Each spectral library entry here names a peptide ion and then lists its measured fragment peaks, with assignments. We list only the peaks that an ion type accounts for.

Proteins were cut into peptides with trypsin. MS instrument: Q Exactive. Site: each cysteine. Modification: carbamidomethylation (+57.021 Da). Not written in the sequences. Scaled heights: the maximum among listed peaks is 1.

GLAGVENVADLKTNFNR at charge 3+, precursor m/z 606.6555
```
1078.563 ... 1.00 <y9>
651.322 ... 0.66 <y5>
892.500 ... 0.48 <y7>
1007.530 ... 0.38 <y8>
779.419 ... 0.31 <y6>
171.113 ... 0.31 <b2>
550.275 ... 0.16 <y4>
175.119 ... 0.15 <y1>
244.092 ... 0.14 <internal EN>
201.123 ... 0.12 <internal VE-CO>
186.124 ... 0.12 <internal NV-CO>
1177.646 ... 0.08 <y10>
633.315 ... 0.07 <y5-H2O>
228.134 ... 0.06 <internal AGV>
229.117 ... 0.06 <internal VE>
400.182 ... 0.05 <internal GVEN>
325.149 ... 0.05 <internal VEN-H2O>
226.083 ... 0.05 <internal EN-H2O>
343.160 ... 0.05 <internal VEN>
539.784 ... 0.05 <y9(2+)>
436.227 ... 0.04 <y3>
242.150 ... 0.04 <b3>
289.161 ... 0.04 <y2>
214.117 ... 0.04 <internal NV>
157.097 ... 0.03 <internal GV>
242.185 ... 0.03 <internal LK>
```
Probability correct: 99%

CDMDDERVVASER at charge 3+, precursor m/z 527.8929
```
945.512 ... 1.00 <y8>
175.119 ... 0.59 <y1>
462.231 ... 0.44 <y4>
1306.603 ... 0.39 <y11>
561.297 ... 0.38 <y5>
258.144 ... 0.36 <internal VAS>
1060.537 ... 0.35 <y9>
276.064 ... 0.27 <b2>
660.366 ... 0.23 <y6>
1421.632 ... 0.20 <y12>
240.134 ... 0.16 <internal VAS-H2O>
464.252 ... 0.08 <y8-H2O(2+)>
408.739 ... 0.07 <y7(2+)>
258.054 ... 0.07 <b2-H2O>
391.195 ... 0.06 <y3>
248.070 ... 0.05 <a2>
```
Probability correct: 99%